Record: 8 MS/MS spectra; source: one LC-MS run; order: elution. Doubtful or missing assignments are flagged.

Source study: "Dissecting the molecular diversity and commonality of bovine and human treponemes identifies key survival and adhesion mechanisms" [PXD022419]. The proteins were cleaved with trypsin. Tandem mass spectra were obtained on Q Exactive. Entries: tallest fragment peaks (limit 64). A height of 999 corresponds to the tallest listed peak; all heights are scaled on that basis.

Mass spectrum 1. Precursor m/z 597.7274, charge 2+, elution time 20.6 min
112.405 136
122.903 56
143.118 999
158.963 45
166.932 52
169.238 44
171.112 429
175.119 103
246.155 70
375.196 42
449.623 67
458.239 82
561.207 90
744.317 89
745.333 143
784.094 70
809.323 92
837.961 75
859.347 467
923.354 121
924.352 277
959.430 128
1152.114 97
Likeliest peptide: unassigned
Measured neutral mass: 1193.440 Da

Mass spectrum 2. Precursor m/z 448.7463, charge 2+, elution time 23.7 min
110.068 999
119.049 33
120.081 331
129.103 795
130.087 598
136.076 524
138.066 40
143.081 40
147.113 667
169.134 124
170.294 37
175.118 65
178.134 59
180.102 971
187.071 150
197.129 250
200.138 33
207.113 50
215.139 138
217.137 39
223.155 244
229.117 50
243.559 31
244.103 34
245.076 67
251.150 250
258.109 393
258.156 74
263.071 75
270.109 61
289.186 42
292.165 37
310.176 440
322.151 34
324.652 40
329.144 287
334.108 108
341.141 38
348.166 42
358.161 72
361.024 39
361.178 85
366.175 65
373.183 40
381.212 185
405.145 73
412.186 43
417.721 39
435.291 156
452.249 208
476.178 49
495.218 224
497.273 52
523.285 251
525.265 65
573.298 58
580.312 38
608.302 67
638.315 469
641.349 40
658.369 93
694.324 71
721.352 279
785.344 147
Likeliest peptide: HLDELAAK (about even, 55%); else none of these (about even, 45%)
Measured neutral mass: 895.478 Da
Explained peaks: {"129.103": "y_1-H2O", "130.087": "y_1-NH3", "147.113": "y_1", "200.138": "y_2-H2O", "223.155": "a_2", "251.150": "b_2", "289.186": "y_3", "348.166": "b_3-H2O", "366.175": "b_3", "495.218": "b_4", "580.312": "a_5", "608.302": "b_5"}
Likely interfering peptide: LM[Oxidation]DAAAYK, charge 2, m/z 449.72; its peaks: y_2 310.176, y_3 381.212, y_4 452.249, y_5 523.285, y_6 638.315, y_7 785.344

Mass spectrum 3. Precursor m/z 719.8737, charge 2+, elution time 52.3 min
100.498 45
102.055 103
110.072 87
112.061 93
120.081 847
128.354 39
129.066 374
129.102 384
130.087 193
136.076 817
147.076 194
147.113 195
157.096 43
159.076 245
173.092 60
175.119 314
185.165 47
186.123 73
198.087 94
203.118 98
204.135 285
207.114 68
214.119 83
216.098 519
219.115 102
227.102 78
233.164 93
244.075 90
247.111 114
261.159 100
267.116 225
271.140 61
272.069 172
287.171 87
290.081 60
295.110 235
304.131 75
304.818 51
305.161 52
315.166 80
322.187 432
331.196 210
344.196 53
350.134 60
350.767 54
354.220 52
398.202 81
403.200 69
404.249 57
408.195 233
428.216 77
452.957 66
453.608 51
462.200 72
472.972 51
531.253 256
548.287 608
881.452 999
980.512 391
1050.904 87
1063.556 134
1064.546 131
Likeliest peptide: no reliable match
Measured neutral mass: 1437.733 Da

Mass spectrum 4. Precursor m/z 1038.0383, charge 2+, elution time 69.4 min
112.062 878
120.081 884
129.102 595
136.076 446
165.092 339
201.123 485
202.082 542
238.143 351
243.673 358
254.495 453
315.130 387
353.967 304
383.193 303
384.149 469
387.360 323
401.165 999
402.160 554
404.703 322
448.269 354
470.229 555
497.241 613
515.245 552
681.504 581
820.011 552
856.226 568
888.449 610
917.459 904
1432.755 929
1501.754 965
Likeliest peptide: AENSLQIGFLNDADDLLVK (about even, 60%); else none of these (about even, 40%)
Measured neutral mass: 2074.062 Da
Explained peaks: {"120.081": "immonium F", "129.102": "y_1-H2O", "315.130": "b_3", "384.149": "b_4-H2O", "402.160": "b_4", "497.241": "b_5-H2O", "515.245": "b_5", "1432.755": "y_13"}

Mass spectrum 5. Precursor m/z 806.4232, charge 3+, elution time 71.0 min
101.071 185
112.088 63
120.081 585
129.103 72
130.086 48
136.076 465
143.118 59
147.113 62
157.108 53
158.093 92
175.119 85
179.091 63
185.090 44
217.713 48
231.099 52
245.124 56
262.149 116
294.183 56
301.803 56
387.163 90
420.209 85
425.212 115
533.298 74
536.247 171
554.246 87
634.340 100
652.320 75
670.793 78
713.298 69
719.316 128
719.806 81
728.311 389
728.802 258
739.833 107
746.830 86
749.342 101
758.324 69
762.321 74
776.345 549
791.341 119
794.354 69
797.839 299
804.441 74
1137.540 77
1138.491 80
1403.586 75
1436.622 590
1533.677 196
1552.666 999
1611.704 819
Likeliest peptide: TEQPPVGQAASYALSLGITLGTDK (more likely than not, 75%); else none of these (less likely, 25%)
Measured neutral mass: 2416.248 Da
Explained peaks: {"101.071": "immonium Q", "129.103": "y_1-H2O", "130.086": "y_1-NH3", "136.076": "immonium Y", "147.113": "y_1", "231.099": "b_2", "420.209": "y_4", "533.298": "y_5", "634.340": "y_6", "652.320": "b_6", "804.441": "y_8"}

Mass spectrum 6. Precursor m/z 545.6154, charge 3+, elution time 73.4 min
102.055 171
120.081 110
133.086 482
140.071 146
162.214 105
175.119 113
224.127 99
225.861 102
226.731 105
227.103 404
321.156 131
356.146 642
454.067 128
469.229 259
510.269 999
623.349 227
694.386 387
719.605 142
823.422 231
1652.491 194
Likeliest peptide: ETPEELLEAITAYR (highly likely, 90%)
Modifications: none
Calculated monoisotopic mass: 1633.8199 Da
Precursor mass error: +2.7 ppm
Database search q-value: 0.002
Measured neutral mass: 1633.824 Da
Residues the ladder does not order: E1-L7, T11-Y13
Explained peaks: {"102.055": "a_1", "175.119": "y_1", "227.103": "internal PE", "321.156": "y_2-NH3", "356.146": "internal PEE", "469.229": "internal PEEL", "510.269": "y_4", "623.349": "y_5", "694.386": "y_6", "823.422": "y_7"}

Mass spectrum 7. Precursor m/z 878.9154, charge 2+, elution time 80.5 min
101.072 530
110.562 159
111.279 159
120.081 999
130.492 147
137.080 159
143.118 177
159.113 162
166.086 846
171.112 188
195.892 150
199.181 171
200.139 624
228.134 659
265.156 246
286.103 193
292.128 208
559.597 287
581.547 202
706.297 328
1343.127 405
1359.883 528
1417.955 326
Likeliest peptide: unknown
Measured neutral mass: 1755.816 Da

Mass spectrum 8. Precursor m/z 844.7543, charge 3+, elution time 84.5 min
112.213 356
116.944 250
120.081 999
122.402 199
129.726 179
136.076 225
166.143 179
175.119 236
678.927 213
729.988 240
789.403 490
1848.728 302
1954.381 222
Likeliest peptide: no confident match
Measured neutral mass: 2531.241 Da